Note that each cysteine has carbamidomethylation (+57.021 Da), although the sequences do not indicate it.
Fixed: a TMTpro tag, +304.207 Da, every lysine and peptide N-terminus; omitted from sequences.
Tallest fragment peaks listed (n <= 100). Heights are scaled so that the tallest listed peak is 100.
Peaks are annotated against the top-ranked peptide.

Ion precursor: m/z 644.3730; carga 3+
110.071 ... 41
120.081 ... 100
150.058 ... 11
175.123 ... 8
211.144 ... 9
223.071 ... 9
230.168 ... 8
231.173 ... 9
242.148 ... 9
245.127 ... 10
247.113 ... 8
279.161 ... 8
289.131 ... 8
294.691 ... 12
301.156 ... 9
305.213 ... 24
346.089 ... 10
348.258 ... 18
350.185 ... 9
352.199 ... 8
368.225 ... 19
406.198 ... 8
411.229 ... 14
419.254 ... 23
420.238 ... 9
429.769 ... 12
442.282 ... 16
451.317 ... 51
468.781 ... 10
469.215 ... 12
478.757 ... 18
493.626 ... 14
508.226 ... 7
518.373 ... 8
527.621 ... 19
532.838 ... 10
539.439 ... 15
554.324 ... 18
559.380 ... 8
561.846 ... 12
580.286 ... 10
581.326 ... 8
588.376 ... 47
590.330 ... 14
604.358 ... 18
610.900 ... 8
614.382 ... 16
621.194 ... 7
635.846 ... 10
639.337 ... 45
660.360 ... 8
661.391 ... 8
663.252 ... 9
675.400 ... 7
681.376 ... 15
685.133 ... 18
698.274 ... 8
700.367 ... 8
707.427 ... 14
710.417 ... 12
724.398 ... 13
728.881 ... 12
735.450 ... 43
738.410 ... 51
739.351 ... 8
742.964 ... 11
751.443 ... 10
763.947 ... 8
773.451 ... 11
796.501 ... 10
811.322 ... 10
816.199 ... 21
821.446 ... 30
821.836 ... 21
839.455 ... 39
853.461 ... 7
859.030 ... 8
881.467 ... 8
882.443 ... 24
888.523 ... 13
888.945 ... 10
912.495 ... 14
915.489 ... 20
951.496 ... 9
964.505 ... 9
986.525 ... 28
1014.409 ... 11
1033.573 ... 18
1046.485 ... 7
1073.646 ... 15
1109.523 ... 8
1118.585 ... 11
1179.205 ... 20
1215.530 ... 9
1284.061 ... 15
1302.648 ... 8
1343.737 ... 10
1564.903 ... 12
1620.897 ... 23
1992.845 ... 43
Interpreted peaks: 451.317 y1 +K; 588.376 y2 +H; 294.691 y2++; 735.450 y3 +F; 368.225 y3++; 675.400 y9++; 419.254 b1 +N; 639.337 b3 +YG; 738.410 b4 +V; 839.455 b5 +T; 986.525 b6 +F; 1343.737 b9 +PIF; 821.446 b5-H2O; 554.324 a2; 710.417 a4; 110.071 Imm-H; 120.081 Imm-F; 305.213 cleaved tag
Match: NYGVTFPIFHK
Assignment confidence: 99%
Modifications: only the fixed ones; Mass error: +0.5 ppm; Bond coverage: 9 of 10; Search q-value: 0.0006; Protein match: Probable glutathione peroxidase 8 (GPX8, Q8TED1); Position in protein: 129-139; Protein's organism: Homo sapiens; Order taken from the database: P7-I8

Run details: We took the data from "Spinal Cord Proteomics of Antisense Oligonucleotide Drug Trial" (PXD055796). The sample is from Homo sapiens. Protease used: trypsin. The measurements used Orbitrap Astral as the mass spectrometer and HCD for fragmentation.